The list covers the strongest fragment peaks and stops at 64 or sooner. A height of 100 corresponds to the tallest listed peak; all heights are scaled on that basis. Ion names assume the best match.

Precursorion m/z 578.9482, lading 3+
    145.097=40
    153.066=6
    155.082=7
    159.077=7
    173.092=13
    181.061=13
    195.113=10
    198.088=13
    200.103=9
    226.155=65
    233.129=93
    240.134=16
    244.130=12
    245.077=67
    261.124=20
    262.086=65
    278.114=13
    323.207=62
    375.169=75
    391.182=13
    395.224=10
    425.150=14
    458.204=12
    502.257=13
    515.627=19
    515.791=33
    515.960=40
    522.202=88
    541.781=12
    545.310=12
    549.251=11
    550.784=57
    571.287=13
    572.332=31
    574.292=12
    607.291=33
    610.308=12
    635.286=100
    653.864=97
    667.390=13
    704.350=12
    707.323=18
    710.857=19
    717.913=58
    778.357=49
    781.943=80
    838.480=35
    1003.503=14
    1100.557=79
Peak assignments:
AS internal	159.077
PP internal	195.113
PK internal	226.155
a(2)	233.129
y(2)-H2O	245.077
b(2)	261.124
NM(ox) internal	262.086
YN internal	278.114
PPK internal	323.207
b(3)	375.169
y(3)	391.182
YNM(ox) internal	425.150
b(4)-CH4SO	458.204
y(10)^2+	502.257
b(4)	522.202
y(5)	549.251
y(11)^2+	550.784
b(5)-CH4SO	571.287
a(5)	607.291
b(5)	635.286
y(7)	707.323
y(8)	778.357
y(10)	1003.503
y(11)	1100.557
Putative peptide: PYNM(ox)LPPKAASGTKED
Estimated confidence: fairly confident, 90%
Intensity explained: 61% | Bond coverage: 9 of 15 | Measured neutral mass: 1733.823 Da

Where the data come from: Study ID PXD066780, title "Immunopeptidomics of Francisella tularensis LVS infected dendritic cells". No enzymatic digestion preceded the measurement of these peptides. For these measurements the instrument was Q Exactive.